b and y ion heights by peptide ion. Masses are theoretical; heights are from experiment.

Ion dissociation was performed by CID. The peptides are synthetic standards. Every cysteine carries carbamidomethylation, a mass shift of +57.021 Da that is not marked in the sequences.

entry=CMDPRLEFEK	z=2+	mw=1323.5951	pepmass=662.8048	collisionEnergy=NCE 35
# MZ  int  Ion
276.155  1  y_2
292.078  7  b_2
333.179  1  y_5^2
387.175  1  b_6^2
407.105  46  b_3
411.229  1  y_6^2
423.224  7  y_3
451.697  1  b_7^2
459.756  50  y_7^2
504.158  1  b_4
517.269  1  y_8^2
525.231  1  b_8^2
552.266  1  y_4
582.790  1  y_9^2
589.752  3  b_9^2
665.350  1  y_5
773.343  4  b_6
821.452  1  y_6
902.386  11  b_7
918.504  100  y_7
1033.531  4  y_8
1049.454  5  b_8
1164.572  1  y_9
1178.497  13  b_9
//

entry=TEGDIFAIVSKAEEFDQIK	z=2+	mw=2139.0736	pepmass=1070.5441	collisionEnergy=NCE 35
# MZ  int  Ion
388.255  10  y_3
403.146  11  b_4
503.282  11  y_4
516.230  8  b_5
554.288  1  y_9^2
581.311  1  b_11^2
647.338  2  y_11^2
650.351  22  y_5
663.298  4  b_6
681.351  2  b_13^2
734.336  18  b_7
739.398  6  y_13^2
745.872  3  b_14^2
779.393  22  y_6
812.933  13  y_14^2
819.406  7  b_15^2
847.420  19  b_8
876.920  4  b_16^2
908.436  28  y_7
926.988  6  y_16^2
940.949  11  b_17^2
946.488  18  b_9
955.499  46  y_17^2
979.473  72  y_8
997.491  12  b_18^2
1033.520  8  b_10
1107.568  32  y_9
1161.615  6  b_11
1194.600  100  y_10
1232.652  12  b_12
1293.668  100  y_11
1361.695  18  b_13
1406.753  42  y_12
1477.790  35  y_13
1490.737  14  b_14
1624.858  24  y_14
1637.806  4  b_15
1737.942  1  y_15
1752.833  17  b_16
1852.969  1  y_16
1880.891  4  b_17
1909.991  1  y_17
1993.975  2  b_18
//

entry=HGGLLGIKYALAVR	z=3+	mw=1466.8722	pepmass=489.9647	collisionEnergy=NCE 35
# MZ  int  Ion
173.116  1  y_3^2
175.119  4  y_1
183.100  1  b_4^2
195.088  4  b_2
239.642  1  b_5^2
252.109  1  b_3
265.176  1  y_5^2
268.153  1  b_6^2
274.187  4  y_2
324.695  1  b_7^2
345.224  12  y_3
346.708  5  y_6^2
365.193  5  b_4
388.742  1  b_8^2
458.309  31  y_4
467.298  3  y_8^2
470.274  16  b_9^2
478.277  10  b_5
495.808  1  y_9^2
505.793  5  b_10^2
529.346  52  y_5
535.299  24  b_6
552.350  2  y_10^2
562.335  1  b_11^2
597.853  3  b_12^2
608.892  2  y_11^2
637.403  9  y_12^2
647.388  6  b_13^2
648.383  71  b_7
665.914  45  y_13^2
692.409  100  y_6
776.478  12  b_8
820.504  12  y_7
933.588  1  y_8
939.541  1  b_9
990.609  1  y_9
1010.578  1  b_10
1103.693  1  y_10
1123.662  1  b_11
1194.699  1  b_12
//

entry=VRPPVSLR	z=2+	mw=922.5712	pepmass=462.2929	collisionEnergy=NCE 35
# MZ  int  Ion
175.119  7  y_1
225.645  1  b_4^2
237.655  1  y_4^2
256.177  28  b_2
275.179  1  b_5^2
286.182  1  y_5^2
288.203  1  y_2
318.695  1  b_6^2
334.708  15  y_6^2
353.230  1  b_3
375.235  1  y_3
375.237  1  b_7^2
412.759  1  y_7^2
450.282  1  b_4
474.303  1  y_4
549.351  4  b_5
571.356  4  y_5
636.383  3  b_6
668.409  100  y_6
749.467  11  b_7
//

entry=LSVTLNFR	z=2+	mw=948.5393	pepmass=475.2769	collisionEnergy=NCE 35
# MZ  int  Ion
175.119  2  y_1
201.123  26  b_2
275.161  1  y_4^2
300.192  4  b_3
322.187  7  y_2
325.685  1  y_5^2
375.219  35  y_6^2
401.239  14  b_4
418.735  3  y_7^2
436.230  38  y_3
514.324  7  b_5
549.314  37  y_4
628.366  2  b_6
650.362  100  y_5
749.430  77  y_6
775.435  1  b_7
836.462  18  y_7
//

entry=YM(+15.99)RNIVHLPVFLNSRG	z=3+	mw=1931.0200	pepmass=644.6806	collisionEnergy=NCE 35
# MZ  int  Ion
217.111  1  y_4^2
232.140  1  y_2
234.107  1  b_3^2
291.129  1  b_4^2
311.106  1  b_2
319.172  1  y_3
347.188  1  y_6^2
397.205  2  b_6^2
433.215  3  y_4
445.248  23  y_8^2
465.734  32  b_7^2
467.207  4  b_3
501.790  9  y_9^2
522.276  70  b_8^2
546.299  7  y_5
570.320  10  y_10^2
581.250  6  b_4
620.337  12  b_10^2
676.396  1  y_12^2
693.368  17  y_6
694.334  10  b_5
733.417  2  y_13^2
750.413  1  b_12^2
792.436  4  y_7
793.403  11  b_6
807.435  2  b_13^2
811.468  1  y_14^2
889.489  100  y_8
930.461  7  b_7
1002.573  6  y_9
1043.546  15  b_8
1139.632  1  y_10
1140.598  1  b_9
1238.700  1  y_11
1239.667  1  b_10
//

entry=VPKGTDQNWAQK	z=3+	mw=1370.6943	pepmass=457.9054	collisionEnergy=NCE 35
# MZ  int  Ion
147.113  2  y_1
173.608  1  y_3^2
197.128  1  b_2
242.150  1  b_5^2
266.648  1  y_4^2
275.171  2  y_2
299.663  2  b_6^2
323.669  2  y_5^2
325.223  1  b_3
346.208  15  y_3
363.693  3  b_7^2
382.245  1  b_4
387.698  5  y_6^2
420.714  4  b_8^2
445.212  1  y_7^2
483.293  2  b_5
495.736  1  y_8^2
513.754  6  b_9^2
524.246  1  y_9^2
532.288  11  y_4
549.272  2  b_10^2
588.294  8  y_10^2
598.320  5  b_6
613.302  10  b_11^2
636.820  100  y_11^2
646.331  8  y_5
726.378  2  b_7
774.389  2  y_6
840.421  1  b_8
889.416  1  y_7
1047.485  1  y_9
1097.537  1  b_10
//

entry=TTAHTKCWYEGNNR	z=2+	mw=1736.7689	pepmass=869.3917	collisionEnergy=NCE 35
# MZ  int  Ion
274.140  1  b_3
289.162  1  y_2
403.205  3  y_3
411.199  16  b_4
460.226  40  y_4
493.729  1  b_8^2
512.246  27  b_5
575.261  1  b_9^2
589.269  18  y_5
613.772  3  y_9^2
640.341  18  b_6
664.296  15  y_10^2
725.314  9  b_12^2
732.826  89  y_11^2
752.332  34  y_6
768.344  60  y_12^2
782.336  13  b_13^2
800.372  5  b_7
818.868  13  y_13^2
938.411  35  y_7
986.451  14  b_8
1098.442  100  y_8
1149.515  18  b_9
1226.537  60  y_9
1278.557  29  b_10
1327.585  62  y_10
1449.622  2  b_12
1464.644  4  y_11
1535.681  1  y_12
1563.665  6  b_13
//

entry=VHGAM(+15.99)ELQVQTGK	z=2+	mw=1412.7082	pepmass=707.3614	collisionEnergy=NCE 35
# MZ  int  Ion
204.134  1  y_2
237.135  29  b_2
294.156  6  b_3
305.182  9  y_3
365.193  4  b_4
377.681  1  b_7^2
387.229  1  y_7^2
433.241  9  y_4
441.711  1  b_8^2
491.245  1  b_9^2
512.229  4  b_5
525.268  1  y_9^2
532.309  12  y_5
555.274  1  b_10^2
560.787  1  y_10^2
589.298  1  y_11^2
605.798  3  b_11^2
634.309  1  b_12^2
641.271  7  b_6
657.827  98  y_12^2
660.367  10  y_6
754.355  8  b_7
773.452  9  y_7
882.414  13  b_8
902.494  10  y_8
981.482  18  b_9
1049.530  10  y_9
1109.541  12  b_10
1120.567  8  y_10
1177.588  100  y_11
1210.589  6  b_11
1267.610  2  b_12
1314.647  1  y_12
//

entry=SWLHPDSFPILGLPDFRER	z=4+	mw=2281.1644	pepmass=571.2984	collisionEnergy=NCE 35
# MZ  int  Ion
175.119  1  y_1
203.115  1  y_4^3
273.808  7  y_6^3
274.119  7  b_2
304.162  19  y_2
304.169  19  y_4^2
311.161  1  b_5^2
368.205  6  y_9^3
387.203  1  b_3
410.209  4  y_6^2
438.251  100  y_11^3
460.263  1  y_3
466.751  4  y_7^2
485.725  21  b_8^2
487.273  4  y_12^3
495.262  99  y_8^2
516.284  1  y_13^3
524.262  2  b_4
534.251  23  b_9^2
551.804  74  y_9^2
586.977  5  y_15^3
590.793  16  b_10^2
607.331  1  y_4
608.346  26  y_10^2
621.314  1  b_5
632.664  2  y_16^3
647.335  25  b_11^2
656.872  33  y_11^2
660.344  1  b_17^3
670.358  67  y_17^3
675.846  4  b_12^2
703.358  1  b_18^3
722.358  1  y_5
730.406  1  y_12^2
732.385  5  y_18^3
732.388  5  b_13^2
736.341  1  b_6
773.922  1  y_13^2
780.914  1  b_14^2
819.411  1  y_6
823.373  2  b_7
831.436  1  y_14^2
879.962  9  y_15^2
911.962  1  b_16^2
932.495  1  y_7
948.492  1  y_16^2
970.442  27  b_8
1180.579  6  b_10
1293.663  1  b_11
1350.684  1  b_12
//

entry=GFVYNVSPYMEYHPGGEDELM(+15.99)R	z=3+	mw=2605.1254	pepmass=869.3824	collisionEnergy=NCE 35
# MZ  int  Ion
282.644  1  y_4^2
304.166  2  b_3
322.154  1  y_2
433.190  1  y_7^2
435.238  1  y_3
467.229  1  b_4
510.227  1  y_9^2
564.281  5  y_4
578.756  1  y_10^2
581.272  1  b_5
660.288  1  y_11^2
679.308  1  y_5
680.340  10  b_6
724.809  1  y_12^2
767.372  3  b_7
790.329  1  y_13^2
794.350  1  b_13^2
808.351  1  y_6
842.877  1  b_14^2
871.861  1  y_14^2
920.387  28  y_15^2
922.393  1  y_8
963.904  100  y_16^2
964.420  100  b_17^2
1013.438  20  y_17^2
1019.446  1  y_9
1021.933  1  b_18^2
1027.488  1  b_9
1070.459  24  y_18^2
1086.454  1  b_19^2
1142.996  1  b_20^2
1151.991  32  y_19^2
1156.505  1  y_10
1158.529  1  b_10
1201.525  4  y_20^2
1216.514  1  b_21^2
1287.571  1  b_11
1319.568  1  y_11
1448.611  1  y_12
1450.635  1  b_12
1741.768  1  b_15
//

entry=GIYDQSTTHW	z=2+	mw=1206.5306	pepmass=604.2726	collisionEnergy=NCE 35
# MZ  int  Ion
171.113  1  b_2
205.097  20  y_1
316.145  2  y_5^2
334.176  9  b_3
342.156  11  y_2
380.175  2  y_6^2
437.688  4  y_7^2
443.204  9  y_3
449.203  9  b_4
502.228  26  b_9^2
519.220  100  y_8^2
544.251  21  y_4
575.762  17  y_9^2
577.262  28  b_5
631.283  25  y_5
664.294  10  b_6
759.342  13  y_6
765.341  3  b_7
866.389  6  b_8
874.369  28  y_7
1003.448  44  b_9
1037.432  36  y_8
1150.516  1  y_9
//

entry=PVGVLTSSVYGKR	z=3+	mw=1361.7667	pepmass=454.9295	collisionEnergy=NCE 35
# MZ  int  Ion
152.111  1  y_2^2
175.119  2  y_1
197.128  9  b_2
254.150  2  b_3
262.153  4  y_4^2
303.214  1  y_2
311.687  1  y_5^2
353.218  8  b_4
355.203  3  y_6^2
360.235  10  y_3
398.719  4  y_7^2
449.243  8  y_8^2
466.302  2  b_5
505.785  19  y_9^2
523.299  18  y_4
555.319  4  y_10^2
567.350  2  b_6
583.830  100  y_11^2
622.367  4  y_5
633.364  29  y_12^2
654.382  1  b_7
709.399  3  y_6
741.414  2  b_8
796.431  3  y_7
840.483  1  b_9
897.479  2  y_8
1010.563  1  y_9
1060.567  1  b_11
//